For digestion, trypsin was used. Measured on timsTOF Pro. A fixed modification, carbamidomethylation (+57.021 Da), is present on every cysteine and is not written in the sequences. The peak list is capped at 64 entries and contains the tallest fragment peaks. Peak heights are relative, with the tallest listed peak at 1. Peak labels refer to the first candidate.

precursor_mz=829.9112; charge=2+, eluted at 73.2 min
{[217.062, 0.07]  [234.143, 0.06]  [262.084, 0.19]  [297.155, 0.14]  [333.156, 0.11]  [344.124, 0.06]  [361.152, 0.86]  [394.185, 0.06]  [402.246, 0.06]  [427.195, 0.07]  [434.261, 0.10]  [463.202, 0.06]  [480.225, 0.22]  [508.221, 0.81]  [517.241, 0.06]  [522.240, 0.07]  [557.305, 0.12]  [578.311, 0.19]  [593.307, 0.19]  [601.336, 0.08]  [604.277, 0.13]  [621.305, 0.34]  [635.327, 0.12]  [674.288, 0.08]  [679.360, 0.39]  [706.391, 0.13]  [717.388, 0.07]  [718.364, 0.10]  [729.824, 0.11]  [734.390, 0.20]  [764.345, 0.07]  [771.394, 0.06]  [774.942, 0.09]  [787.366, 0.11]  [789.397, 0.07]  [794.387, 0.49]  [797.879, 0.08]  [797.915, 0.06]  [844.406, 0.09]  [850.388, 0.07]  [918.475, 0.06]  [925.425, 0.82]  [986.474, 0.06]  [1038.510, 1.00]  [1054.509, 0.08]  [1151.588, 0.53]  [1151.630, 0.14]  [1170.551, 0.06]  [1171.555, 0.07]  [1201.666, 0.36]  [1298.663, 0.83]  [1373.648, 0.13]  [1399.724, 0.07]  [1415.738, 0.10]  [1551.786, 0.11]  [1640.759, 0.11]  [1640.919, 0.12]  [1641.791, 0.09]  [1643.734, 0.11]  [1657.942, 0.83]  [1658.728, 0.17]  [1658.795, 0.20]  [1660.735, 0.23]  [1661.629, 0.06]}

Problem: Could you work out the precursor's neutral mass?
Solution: 1657.808 Da = 2 × (m/z − 1.00728).

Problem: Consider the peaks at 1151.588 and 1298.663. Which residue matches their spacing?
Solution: gap=147.075; residue=phenylalanine (F); residue mass=147.068

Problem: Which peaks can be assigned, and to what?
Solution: y2 +SK (234.14) | y4 +SI (434.26) | y6 +SG (578.31) | y7 +T (679.36) | y8 +D (794.39) | y9 +M (925.43) | y10 +L (1038.51) | y11 +I (1151.59) | y12 +F (1298.66) | b2 +M[Oxidation]N (262.08) | b3 +V (361.15) | b4 +F (508.22) | b5 +I (621.31) | b6 +L (734.39) | b3-64 (297.16) | b3-17 (344.12) | b5-64 (557.31) | b5-17 (604.28) | a3 (333.16) | a4 (480.23) | a5 (593.31) | a6 (706.39)

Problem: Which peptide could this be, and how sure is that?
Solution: M[Oxidation]NVFILMDTSGSISK - confident, 99%

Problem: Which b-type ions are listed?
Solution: b2, b3, b4, b5 and b6.